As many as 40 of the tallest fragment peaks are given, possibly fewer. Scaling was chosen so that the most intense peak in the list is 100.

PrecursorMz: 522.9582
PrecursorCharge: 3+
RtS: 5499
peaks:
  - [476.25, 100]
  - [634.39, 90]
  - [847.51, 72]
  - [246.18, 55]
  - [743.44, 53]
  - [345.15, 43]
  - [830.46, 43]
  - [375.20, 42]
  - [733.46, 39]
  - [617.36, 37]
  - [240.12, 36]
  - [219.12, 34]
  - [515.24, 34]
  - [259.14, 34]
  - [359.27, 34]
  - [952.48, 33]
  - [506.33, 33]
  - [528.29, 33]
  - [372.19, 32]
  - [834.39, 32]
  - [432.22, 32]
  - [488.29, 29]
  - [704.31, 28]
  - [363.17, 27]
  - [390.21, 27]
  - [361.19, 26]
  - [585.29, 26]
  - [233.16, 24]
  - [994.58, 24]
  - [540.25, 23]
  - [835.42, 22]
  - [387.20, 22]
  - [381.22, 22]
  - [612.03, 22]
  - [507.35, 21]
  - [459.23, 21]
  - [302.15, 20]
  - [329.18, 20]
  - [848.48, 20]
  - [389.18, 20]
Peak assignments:
246.18 → y2 +VK
359.27 → y3 +L
506.33 → y4 +F
634.39 → y5 +Q
733.46 → y6 +V
847.51 → y7 +N
994.58 → y8 +F
219.12 → b2 +FA
476.25 → b5 +ISG
617.36 → y5-NH3
830.46 → y7-NH3
302.15 → int GPF
329.18 → int AISG
375.20 → int VQF
389.18 → int SGPF
488.29 → int VQFL
Candidates:
1. FAISGPFNVQFLVK: 99%
Elemental formula: C77H115N17O18
Monoisotopic mass: 1565.8606 Da
Mass error: -5.0 ppm
Cleavages seen: 9 of 13
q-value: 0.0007
Protein's organism: Rattus norvegicus
Observed mass: 1565.853 Da
Cleavage: one end was not made by the enzyme
Residues whose order the peaks leave open: F1-A2, I3-G5, V13-K14

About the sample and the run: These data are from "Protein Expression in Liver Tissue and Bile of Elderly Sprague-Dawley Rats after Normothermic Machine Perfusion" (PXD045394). The origin of the sample is Rattus norvegicus. Sample conditions: strain: Sprague-Dawley; material: liver tissue. The sample was digested using trypsin. The spectra were recorded on impact II.